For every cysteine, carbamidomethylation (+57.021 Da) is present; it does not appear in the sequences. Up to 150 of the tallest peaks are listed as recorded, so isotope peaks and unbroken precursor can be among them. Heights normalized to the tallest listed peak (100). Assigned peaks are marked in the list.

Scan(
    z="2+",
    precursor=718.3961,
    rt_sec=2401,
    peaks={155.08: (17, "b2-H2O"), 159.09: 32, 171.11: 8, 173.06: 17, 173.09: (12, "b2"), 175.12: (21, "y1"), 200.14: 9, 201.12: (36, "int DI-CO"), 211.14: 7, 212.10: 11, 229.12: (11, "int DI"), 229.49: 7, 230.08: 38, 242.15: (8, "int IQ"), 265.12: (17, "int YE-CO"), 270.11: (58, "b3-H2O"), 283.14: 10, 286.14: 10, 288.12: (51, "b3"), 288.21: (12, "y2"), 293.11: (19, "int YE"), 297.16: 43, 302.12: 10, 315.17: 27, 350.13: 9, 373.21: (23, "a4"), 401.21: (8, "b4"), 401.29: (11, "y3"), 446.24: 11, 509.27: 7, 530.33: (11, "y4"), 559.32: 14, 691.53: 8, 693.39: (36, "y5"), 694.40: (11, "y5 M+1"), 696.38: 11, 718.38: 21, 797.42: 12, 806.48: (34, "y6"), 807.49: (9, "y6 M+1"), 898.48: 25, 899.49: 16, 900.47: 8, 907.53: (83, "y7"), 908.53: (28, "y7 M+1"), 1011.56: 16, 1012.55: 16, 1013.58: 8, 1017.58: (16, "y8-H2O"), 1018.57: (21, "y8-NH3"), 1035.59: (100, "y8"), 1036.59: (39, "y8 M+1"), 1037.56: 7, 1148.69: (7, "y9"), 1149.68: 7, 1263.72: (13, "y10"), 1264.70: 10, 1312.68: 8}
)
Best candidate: ATDIQTLYEILR
Probability correct: 0.99
Elemental formula: C64H106N16O21; Monoisotopic mass: 1434.7718 Da; Error: +4.0 ppm; Intensity explained: 62%; Bonds covered: 10 of 11; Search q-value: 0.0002; Residues the ladder does not order: A1-T2

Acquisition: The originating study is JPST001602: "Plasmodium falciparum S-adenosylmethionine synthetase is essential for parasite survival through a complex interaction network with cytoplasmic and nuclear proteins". Sample details: organism: Plasmodium falciparum; strain: NF54; extract: streptavidin pull-down of biotinylated proteins; method: nanoLC-MS/MS Orbitrap Exploris 480 DDA positive mode. Enzymatic digestion was performed using trypsin. The peptide ions were fragmented by HCD.